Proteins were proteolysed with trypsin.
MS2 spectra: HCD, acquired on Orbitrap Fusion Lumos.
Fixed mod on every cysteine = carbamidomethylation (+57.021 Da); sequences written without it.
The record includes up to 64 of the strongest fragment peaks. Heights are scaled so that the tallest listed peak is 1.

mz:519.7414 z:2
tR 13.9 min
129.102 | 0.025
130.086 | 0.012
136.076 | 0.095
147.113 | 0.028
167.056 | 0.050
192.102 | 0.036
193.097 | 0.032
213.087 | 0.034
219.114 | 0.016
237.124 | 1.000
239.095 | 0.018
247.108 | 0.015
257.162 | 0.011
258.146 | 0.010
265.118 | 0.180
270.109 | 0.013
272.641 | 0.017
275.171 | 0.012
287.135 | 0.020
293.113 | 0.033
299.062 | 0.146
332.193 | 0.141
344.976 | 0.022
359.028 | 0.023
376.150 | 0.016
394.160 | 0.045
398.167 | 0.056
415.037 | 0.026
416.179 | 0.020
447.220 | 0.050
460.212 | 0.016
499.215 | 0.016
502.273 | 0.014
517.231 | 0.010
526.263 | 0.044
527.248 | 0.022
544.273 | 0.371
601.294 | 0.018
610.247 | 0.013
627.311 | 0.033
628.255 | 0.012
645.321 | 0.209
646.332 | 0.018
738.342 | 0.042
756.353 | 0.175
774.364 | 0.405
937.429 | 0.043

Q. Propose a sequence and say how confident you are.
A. TYETPDGQK
Estimated confidence: high

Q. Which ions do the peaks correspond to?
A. [(129.102, "y1-H2O+"), (130.086, "y1-NH3+"), (136.076, "immonium Y"), (147.113, "y1+"), (213.087, "internal PD"), (237.124, "a2+"), (247.108, "b2-H2O+"), (257.162, "y2-H2O+"), (258.146, "y2-NH3+"), (265.118, "b2+"), (270.109, "internal PDG"), (272.641, "y5++"), (275.171, "y2+"), (293.113, "internal YE"), (332.193, "y3+"), (376.150, "b3-H2O+"), (394.160, "b3+"), (398.167, "internal PDGQ"), (447.220, "y4+"), (460.212, "y8-H2O++"), (526.263, "y5-H2O+"), (527.248, "y5-NH3+"), (544.273, "y5+"), (627.311, "y6-H2O+"), (645.321, "y6+"), (756.353, "y7-H2O+"), (774.364, "y7+"), (937.429, "y8+")]

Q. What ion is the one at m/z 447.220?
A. Peak m/z 447.220 -> y4+: the last 4 residues (DGQK), charge 1+.

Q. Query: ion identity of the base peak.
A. The identity of the m/z 237.124 peak is a2+: the first 2 residues (TY), charge 1+, minus CO.

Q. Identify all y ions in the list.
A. y1, y2, y3, y4, y5, y6, y7 and y8.